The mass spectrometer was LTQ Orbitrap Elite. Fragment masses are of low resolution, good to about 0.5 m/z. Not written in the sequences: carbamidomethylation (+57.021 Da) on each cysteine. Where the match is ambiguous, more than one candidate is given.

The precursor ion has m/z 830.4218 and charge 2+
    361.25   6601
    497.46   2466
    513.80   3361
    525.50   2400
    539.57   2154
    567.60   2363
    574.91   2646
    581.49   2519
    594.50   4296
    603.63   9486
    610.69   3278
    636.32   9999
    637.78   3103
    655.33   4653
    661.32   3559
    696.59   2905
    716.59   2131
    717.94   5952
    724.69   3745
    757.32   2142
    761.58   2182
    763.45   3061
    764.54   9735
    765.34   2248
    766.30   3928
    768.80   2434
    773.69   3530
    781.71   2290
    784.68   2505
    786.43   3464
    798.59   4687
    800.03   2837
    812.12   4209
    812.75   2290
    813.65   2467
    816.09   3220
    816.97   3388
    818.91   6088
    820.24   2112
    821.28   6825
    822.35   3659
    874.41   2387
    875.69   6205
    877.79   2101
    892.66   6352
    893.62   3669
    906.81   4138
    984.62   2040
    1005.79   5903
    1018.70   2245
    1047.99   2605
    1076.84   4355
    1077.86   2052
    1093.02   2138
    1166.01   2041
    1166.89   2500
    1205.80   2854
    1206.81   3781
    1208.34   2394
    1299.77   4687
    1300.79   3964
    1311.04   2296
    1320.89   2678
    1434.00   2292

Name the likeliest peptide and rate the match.
#1 LLIDEAIQKCDGER (99%)

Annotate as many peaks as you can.
361.25  y3
603.63  y10++
636.32  y5
655.33  b6
764.54  y6
765.34  y6 isotope
768.80  b7
821.28  parent-H2O++
892.66  y7
893.62  y7 isotope
1005.79  y8
1076.84  y9
1077.86  y9 isotope
1166.89  b10-H2O
1205.80  y10
1299.77  b11
1300.79  b11 isotope
1320.89  y11
1434.00  y12

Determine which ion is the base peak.
The signal at m/z 636.32 corresponds to y5, namely the last 5 residues (CDGER), charge 1+.

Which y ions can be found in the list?
y3, y5, y6, y7, y8, y9, y10, y11 and y12.

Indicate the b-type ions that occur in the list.
b6, b7 and b11.